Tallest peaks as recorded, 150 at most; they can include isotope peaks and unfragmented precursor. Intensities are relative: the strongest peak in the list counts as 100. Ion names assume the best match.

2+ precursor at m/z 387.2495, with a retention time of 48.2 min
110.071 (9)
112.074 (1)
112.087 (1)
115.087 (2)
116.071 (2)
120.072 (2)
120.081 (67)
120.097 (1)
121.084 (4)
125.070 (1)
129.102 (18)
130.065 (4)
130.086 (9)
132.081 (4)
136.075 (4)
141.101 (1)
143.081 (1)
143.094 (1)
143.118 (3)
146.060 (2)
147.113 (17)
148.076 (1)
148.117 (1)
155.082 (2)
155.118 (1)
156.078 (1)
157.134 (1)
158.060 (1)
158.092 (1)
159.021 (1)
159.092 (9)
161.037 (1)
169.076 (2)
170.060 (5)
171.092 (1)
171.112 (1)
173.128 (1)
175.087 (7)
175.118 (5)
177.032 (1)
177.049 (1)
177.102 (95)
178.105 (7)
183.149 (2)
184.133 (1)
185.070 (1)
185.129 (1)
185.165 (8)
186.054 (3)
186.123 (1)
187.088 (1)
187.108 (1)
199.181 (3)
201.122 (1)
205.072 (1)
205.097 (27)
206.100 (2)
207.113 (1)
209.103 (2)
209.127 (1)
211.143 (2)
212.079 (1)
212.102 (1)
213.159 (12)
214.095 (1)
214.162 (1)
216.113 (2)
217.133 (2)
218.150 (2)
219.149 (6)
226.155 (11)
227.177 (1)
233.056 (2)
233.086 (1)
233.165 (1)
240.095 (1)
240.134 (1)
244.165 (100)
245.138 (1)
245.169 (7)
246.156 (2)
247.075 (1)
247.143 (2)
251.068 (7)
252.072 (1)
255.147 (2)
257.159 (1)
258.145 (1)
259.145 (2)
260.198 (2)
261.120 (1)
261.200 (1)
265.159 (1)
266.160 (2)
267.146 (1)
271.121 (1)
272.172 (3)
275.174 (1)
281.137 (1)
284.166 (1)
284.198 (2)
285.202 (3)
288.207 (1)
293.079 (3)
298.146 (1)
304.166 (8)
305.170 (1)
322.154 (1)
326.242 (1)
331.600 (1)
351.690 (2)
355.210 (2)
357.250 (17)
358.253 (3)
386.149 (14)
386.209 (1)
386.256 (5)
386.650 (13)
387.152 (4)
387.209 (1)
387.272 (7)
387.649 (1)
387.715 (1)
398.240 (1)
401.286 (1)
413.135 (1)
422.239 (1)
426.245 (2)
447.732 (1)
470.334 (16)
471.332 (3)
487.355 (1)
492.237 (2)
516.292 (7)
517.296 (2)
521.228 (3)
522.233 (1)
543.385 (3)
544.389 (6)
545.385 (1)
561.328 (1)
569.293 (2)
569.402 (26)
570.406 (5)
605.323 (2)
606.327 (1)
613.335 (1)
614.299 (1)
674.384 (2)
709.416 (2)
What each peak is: 147.11 y1 +K, 244.17 y2 +P, 357.25 y3 +L, 470.33 y4 +L, 569.40 y5 +V, 285.20 y5 2+, 205.10 b2 +GF, 304.17 b3 +V, 129.10 y1-H2O, 130.09 y1-NH3, 226.16 y2-H2O, 187.09 b2-H2O, 177.10 a2, 183.15 int(LP-CO), 185.17 int(VL-CO), 199.18 int(LL-CO), 211.14 int(LP), 213.16 int(VL), 219.15 int(FV-CO), 227.18 int(LL), 247.14 int(FV), 326.24 int(VLL), 120.08 Imm-F, 121.08 Imm-F iso1, 148.12 y1 iso1, 178.11 a2 iso1, 206.10 b2 iso1, 214.16 int(VL) iso1, 245.17 y2 iso1, 305.17 b3 iso1, 358.25 y3 iso1, 570.41 y5 iso1
Top hit: GFVLLPK (98%)
Chemical formula: C39H64N8O8
Monoisotopic mass: 772.4847 Da
Cleavages seen: 5 of 6
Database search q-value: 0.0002
Organism: Mus musculus
Order not fixed by the main ion series: G1-F2

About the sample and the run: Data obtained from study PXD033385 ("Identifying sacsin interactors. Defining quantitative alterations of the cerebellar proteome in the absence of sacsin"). Species listed for the study: Homo sapiens and Mus musculus. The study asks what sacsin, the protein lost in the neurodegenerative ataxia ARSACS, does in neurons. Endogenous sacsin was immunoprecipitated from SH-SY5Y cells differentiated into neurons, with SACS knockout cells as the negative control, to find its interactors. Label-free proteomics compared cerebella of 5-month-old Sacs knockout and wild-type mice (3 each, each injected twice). The sample: strain: C57BL/6; material: cerebellum; genotype: wild type; extract: whole tissue lysate (8 M urea); method: Orbitrap Exploris 480. The protease used was trypsin. Ion dissociation was performed by HCD.